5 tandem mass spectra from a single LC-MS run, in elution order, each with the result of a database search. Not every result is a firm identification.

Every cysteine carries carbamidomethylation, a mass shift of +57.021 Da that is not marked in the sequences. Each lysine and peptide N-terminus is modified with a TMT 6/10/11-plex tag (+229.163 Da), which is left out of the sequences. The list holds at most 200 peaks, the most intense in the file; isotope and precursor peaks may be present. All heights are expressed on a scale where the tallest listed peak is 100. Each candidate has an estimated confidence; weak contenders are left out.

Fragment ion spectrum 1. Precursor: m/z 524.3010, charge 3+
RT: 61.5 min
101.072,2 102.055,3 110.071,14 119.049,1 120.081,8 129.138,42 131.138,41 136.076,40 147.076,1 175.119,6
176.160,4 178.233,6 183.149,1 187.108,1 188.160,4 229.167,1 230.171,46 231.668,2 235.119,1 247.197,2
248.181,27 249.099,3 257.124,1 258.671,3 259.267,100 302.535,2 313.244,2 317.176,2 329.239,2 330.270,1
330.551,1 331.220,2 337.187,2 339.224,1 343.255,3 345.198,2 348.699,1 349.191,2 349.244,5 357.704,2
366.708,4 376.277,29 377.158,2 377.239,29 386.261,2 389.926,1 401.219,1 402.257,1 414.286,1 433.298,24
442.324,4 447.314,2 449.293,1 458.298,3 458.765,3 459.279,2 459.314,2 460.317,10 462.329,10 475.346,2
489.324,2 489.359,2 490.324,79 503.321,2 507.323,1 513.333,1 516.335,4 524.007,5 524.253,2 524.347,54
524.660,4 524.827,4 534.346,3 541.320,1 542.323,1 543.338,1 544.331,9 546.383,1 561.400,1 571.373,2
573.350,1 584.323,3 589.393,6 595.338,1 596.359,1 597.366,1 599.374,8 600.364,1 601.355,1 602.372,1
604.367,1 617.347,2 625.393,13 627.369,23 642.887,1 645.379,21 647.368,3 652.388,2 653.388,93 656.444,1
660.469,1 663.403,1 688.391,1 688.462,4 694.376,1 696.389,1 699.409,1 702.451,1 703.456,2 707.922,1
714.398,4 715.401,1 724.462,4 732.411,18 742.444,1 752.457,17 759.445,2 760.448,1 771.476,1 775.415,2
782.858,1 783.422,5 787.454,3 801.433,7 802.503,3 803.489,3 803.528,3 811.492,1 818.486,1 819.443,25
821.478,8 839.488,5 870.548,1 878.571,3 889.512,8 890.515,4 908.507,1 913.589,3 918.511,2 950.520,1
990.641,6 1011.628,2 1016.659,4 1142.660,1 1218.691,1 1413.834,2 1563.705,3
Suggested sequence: FIYVSSET(-18.01)GK - weak; FIYVSSE(-18.01)TGK - very weak
Taxon: Bacillus subtilis
Fragment ions for the first candidate:
  653.388 b3
  490.324 b2
  230.171 tag ion
  129.138 tag reporter
  131.138 tag reporter
  136.076 Imm-Y
  376.277 y1
  377.239 b1
  819.443 y6
  433.298 y2
  627.369 y4-H2O
  645.379 y4
  732.411 y5
  752.457 b4
  625.393 a3
  462.329 a2
  120.081 Imm-F
  821.478 b5-H2O
  801.433 y6-H2O
  349.244 a1
  839.488 b5
  516.335 y3
  714.398 y5-H2O
  366.708 y5++
  724.462 a4
  102.055 Imm-E
  258.671 y3++
  357.704 y5-H2O++
  918.511 y7
  187.108 internal VS
  908.507 b6-H2O
  811.492 a5
  401.219 y6-H2O++
  715.401 y5-H2O iso1

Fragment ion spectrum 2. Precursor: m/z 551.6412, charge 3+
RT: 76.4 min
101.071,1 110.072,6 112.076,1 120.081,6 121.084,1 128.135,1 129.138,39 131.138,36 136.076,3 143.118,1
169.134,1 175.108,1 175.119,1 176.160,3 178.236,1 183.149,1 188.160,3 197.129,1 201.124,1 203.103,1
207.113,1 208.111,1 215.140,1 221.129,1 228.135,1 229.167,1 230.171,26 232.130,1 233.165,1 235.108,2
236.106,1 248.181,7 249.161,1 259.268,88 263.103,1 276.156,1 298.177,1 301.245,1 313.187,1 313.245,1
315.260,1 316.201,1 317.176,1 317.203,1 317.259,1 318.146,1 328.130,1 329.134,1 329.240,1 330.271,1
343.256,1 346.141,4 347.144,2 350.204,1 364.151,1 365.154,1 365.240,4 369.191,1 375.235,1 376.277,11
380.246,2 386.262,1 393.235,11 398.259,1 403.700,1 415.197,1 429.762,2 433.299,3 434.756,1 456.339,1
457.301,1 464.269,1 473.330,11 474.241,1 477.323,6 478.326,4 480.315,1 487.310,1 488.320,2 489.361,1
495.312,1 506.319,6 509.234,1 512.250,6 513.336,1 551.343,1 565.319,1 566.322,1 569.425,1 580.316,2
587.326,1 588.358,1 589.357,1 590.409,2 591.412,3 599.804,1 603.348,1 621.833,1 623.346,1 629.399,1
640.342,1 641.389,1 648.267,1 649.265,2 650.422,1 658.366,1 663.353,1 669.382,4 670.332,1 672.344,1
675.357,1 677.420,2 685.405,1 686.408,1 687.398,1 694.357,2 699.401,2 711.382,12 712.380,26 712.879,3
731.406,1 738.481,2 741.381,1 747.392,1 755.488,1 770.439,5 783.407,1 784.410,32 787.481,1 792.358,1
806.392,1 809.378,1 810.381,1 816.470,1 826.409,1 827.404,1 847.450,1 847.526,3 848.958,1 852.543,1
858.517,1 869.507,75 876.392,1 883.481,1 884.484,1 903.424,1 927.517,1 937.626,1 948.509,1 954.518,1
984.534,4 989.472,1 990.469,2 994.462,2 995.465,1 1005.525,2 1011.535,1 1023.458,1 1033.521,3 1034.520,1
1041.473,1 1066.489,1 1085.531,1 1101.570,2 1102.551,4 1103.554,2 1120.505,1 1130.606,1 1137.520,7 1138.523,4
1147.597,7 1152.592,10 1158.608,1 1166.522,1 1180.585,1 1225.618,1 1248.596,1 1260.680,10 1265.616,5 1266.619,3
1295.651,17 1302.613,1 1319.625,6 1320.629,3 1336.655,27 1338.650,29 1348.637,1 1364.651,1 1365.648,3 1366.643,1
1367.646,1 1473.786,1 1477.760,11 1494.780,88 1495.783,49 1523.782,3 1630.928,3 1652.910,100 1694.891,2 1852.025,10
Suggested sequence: none found

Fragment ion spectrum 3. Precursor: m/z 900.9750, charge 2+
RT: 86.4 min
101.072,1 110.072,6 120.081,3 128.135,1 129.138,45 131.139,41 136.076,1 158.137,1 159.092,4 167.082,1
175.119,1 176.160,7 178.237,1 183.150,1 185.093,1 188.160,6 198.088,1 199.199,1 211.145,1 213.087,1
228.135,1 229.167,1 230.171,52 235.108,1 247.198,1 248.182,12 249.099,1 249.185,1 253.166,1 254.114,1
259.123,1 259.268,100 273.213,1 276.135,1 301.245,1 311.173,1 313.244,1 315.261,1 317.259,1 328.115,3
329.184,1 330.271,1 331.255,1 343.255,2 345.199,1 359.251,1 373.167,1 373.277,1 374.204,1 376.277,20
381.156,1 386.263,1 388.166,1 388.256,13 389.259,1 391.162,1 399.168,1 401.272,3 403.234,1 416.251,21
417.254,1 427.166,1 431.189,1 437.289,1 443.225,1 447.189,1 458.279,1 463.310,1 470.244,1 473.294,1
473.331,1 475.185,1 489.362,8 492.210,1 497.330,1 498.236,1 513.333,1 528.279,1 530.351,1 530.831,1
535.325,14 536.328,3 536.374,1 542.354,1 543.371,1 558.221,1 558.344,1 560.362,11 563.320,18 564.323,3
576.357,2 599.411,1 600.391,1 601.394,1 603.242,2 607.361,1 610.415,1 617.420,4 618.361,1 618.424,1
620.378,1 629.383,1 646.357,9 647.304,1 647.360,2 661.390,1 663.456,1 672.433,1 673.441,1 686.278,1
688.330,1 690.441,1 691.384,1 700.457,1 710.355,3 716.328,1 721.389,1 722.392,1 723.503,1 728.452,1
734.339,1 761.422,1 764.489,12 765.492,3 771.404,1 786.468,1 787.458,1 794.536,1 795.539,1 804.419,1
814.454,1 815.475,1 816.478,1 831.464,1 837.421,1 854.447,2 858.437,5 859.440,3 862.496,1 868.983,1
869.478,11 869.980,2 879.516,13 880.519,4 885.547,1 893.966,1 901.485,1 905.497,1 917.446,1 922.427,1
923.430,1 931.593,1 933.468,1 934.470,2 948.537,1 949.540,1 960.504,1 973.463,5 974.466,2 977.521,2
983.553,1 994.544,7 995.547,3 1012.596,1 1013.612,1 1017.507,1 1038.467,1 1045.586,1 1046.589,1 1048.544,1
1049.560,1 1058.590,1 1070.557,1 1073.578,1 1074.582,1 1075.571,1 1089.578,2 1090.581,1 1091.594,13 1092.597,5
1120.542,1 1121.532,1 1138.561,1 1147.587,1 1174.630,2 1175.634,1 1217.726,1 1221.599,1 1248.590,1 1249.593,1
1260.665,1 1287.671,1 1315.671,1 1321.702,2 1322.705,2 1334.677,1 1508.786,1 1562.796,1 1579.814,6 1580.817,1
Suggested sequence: WFM(+15.99)PN(+0.98)DFQLK - very strong
Theoretical neutral mass: 1799.9322 Da
Precursor mass error: +1.8 ppm
Cleavages seen: 9 of 9
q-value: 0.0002
Taxon: Bacillus subtilis
Fragment ions:
  230.171 tag ion
  129.138 tag reporter
  131.139 tag reporter
  416.251 b1
  376.277 y1
  563.320 b2
  535.325 a2
  388.256 a1
  879.516 y5
  1091.594 y7
  764.489 y4
  646.357 b3-CH4SO
  489.362 y2
  994.544 y6
  858.437 b5-CH4SO
  973.463 b6-CH4SO
  1092.597 y7 iso1
  159.092 Imm-W
  880.519 y5 iso1
  617.420 y3
  120.081 Imm-F
  536.328 a2 iso1
  328.115 internal PN(+0.98)D
  564.323 b2 iso1
  859.440 b5-CH4SO iso1
  765.492 y4 iso1
  710.355 b3
  995.547 y6 iso1
  647.360 b3-CH4SO iso1
  1322.705 y9-CH4SO iso1
  1174.630 y8-CH4SO
  603.242 internal PN(+0.98)DFQ
  1321.702 y9-CH4SO
  974.466 b6-CH4SO iso1
  977.521 y6-NH3
  1175.634 y8-CH4SO iso1
  600.391 y3-NH3
  417.254 b1 iso1
  716.328 internal PN(+0.98)DFQL
  1073.578 y7-H2O
  862.496 y5-NH3
  1074.582 y7-H2O iso1
  389.259 a1 iso1
  601.394 y3-NH3 iso1
  1249.593 b8-CH4SO iso1
  128.135 tag reporter
  101.072 Imm-Q
  1248.590 b8-CH4SO
  359.251 y1-NH3
  618.424 y3 iso1
  391.162 internal DFQ
  868.983 precursor-CH4SO++
  475.185 internal PN(+0.98)DF
  599.411 y3-H2O
  1221.599 y8-NH3

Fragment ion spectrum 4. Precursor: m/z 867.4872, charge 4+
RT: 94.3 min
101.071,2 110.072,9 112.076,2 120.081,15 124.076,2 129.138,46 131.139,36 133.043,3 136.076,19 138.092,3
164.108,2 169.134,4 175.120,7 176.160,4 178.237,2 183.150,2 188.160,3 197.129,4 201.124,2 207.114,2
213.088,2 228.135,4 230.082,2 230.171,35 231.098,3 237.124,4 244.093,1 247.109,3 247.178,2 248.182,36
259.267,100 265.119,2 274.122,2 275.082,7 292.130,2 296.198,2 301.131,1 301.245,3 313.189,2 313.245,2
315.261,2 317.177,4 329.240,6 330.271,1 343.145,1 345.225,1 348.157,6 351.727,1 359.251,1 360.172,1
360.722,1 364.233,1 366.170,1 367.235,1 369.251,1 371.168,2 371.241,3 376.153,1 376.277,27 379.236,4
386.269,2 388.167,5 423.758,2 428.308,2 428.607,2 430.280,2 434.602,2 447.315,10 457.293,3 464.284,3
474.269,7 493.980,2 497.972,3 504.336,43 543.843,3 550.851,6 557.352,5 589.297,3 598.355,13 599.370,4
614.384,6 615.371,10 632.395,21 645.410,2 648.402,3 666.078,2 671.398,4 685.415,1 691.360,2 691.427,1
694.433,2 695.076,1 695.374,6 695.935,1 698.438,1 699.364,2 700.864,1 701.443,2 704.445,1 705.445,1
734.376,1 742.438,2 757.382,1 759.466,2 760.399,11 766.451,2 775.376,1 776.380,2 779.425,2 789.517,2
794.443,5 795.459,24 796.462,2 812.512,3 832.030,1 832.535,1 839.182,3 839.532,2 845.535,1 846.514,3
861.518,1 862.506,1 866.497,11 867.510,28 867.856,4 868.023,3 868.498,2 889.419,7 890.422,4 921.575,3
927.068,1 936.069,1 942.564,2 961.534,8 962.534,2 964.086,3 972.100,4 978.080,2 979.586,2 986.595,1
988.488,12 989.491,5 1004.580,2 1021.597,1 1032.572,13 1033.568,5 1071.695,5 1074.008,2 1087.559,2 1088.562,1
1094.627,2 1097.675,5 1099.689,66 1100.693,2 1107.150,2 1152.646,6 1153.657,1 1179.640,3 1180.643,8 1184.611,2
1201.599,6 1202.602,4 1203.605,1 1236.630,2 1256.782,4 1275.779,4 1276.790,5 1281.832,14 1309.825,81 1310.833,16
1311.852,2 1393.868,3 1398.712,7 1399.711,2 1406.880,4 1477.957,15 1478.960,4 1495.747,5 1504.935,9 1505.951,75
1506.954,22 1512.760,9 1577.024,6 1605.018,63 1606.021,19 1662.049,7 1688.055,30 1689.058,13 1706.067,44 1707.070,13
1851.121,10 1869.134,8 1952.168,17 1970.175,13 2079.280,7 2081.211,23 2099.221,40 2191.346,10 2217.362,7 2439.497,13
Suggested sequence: VVENAKPLPVVTYTEICN(+0.98)LAYQGAK at M+1 - moderate; VVENAKPLPVVTYTEICNLAYQGAK at M+2 - very weak
Taxon: Bacillus subtilis
Fragment ions for the first candidate:
  1309.825 b8
  1505.951 b10
  1099.689 b6
  1605.018 b11
  129.138 tag reporter
  1706.067 b12
  504.336 y3
  2099.221 b15
  131.139 tag reporter
  230.171 tag ion
  1688.055 b12-H2O
  376.277 y1
  795.459 y5
  2081.211 b15-H2O
  1506.954 b10 iso1
  632.395 y4
  1606.021 b11 iso1
  136.076 Imm-Y
  1952.168 b14-H2O
  1310.833 b8 iso1
  1477.957 a10
  1281.832 a8
  1689.058 b12-H2O iso1
  1970.175 b14
  1707.070 b12 iso1
  447.315 y2
  1851.121 b13-H2O
  615.371 y4-NH3
  1869.134 b13
  614.384 y4-H2O
  348.157 internal TYT-H2O
  1577.024 a11
  329.240 b1
  1071.695 a6
  557.352 b3
  237.124 internal TY-CO
  1478.960 a10 iso1
  671.398 b4
  1406.880 b9
  169.134 internal PV-CO
  197.129 internal PV
  231.098 internal TE
  247.109 internal TY-H2O
  301.245 a1
  133.043 Imm-C(cam)
  101.071 Imm-Q
  296.198 internal PVV
  796.462 y5 iso1
  265.119 internal TY
  1100.693 b6 iso1
  979.586 y7
  292.130 internal YQ
  428.308 b2
  201.124 internal VT
  742.438 b5
  213.088 internal TE-H2O
  274.122 internal IC
  244.093 internal EN
  366.170 internal TYT
  359.251 y1-NH3

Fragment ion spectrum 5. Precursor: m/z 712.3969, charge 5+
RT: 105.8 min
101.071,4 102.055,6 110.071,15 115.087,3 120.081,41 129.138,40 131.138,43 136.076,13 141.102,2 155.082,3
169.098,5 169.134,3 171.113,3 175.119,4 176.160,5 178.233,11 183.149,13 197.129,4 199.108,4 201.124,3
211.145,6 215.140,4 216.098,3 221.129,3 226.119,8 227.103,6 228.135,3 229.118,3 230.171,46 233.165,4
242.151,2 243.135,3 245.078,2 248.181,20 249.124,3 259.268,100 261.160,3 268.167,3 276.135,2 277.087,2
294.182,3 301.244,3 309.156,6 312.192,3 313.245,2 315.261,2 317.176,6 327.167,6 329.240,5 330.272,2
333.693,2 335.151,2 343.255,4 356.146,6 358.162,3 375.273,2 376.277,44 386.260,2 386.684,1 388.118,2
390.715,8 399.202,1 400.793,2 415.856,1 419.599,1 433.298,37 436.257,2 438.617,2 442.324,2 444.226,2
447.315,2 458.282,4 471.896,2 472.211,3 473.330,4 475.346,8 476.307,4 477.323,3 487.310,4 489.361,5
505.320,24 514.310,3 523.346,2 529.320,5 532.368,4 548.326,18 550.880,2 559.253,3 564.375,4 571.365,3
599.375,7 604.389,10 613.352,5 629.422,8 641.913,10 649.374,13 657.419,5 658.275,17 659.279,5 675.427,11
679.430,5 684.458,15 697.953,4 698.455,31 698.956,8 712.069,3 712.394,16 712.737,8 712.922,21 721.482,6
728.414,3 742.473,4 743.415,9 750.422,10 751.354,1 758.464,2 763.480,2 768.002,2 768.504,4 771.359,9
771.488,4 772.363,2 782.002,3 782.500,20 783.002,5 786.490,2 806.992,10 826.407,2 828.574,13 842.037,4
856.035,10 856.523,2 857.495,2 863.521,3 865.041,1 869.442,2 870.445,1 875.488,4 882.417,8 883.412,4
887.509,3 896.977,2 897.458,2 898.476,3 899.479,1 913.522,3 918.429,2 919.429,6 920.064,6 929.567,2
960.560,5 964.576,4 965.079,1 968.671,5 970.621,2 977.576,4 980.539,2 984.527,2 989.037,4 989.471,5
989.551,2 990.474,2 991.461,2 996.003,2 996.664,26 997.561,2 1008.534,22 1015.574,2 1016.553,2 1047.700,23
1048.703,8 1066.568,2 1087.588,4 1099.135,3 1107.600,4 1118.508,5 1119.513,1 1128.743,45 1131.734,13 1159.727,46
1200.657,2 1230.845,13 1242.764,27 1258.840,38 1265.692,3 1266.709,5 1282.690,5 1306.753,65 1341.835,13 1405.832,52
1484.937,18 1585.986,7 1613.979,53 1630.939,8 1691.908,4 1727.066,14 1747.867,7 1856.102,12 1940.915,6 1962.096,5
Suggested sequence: KQLPAYM(+15.99)VPQTFTFLDELPLTTN(+0.98)GK at M+1 - strong
Theoretical neutral mass: 3555.9507 Da
Cleavages seen: 12 of 24
Taxon: Bacillus subtilis
Fragment ions:
  1306.753 b7
  1405.832 b8
  230.171 tag ion
  1159.727 b6
  376.277 y1
  131.138 tag reporter
  120.081 Imm-F
  129.138 tag reporter
  433.298 y2
  1242.764 b7-CH4SO
  996.664 b5
  548.326 y3
  1131.734 a6
  828.574 b3
  649.374 y4
  1341.835 b8-CH4SO
  136.076 Imm-Y
  750.422 y5
  1630.939 b10
  102.055 Imm-E
  327.167 internal PQT
  309.156 internal PQT-H2O
  1962.096 b13-H2O
  960.560 y7
  968.671 a5
  101.071 Imm-Q
  294.182 internal PLT-H2O
  358.162 internal LDE
  571.365 b6-H2O++
  312.192 internal PLT
  857.495 b11-H2O++

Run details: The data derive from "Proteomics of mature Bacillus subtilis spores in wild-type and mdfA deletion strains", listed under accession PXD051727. Sample: Bacillus subtilis PY79. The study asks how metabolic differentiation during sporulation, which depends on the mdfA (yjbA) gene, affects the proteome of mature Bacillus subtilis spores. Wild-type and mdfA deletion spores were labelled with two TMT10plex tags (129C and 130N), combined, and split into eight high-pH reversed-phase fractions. Recorded for this sample: strain: PY79; material: mature spores; extract: high pH reversed-phase peptide fraction; fraction: 6. The protease used was trypsin. Instrument for these spectra: Orbitrap Fusion.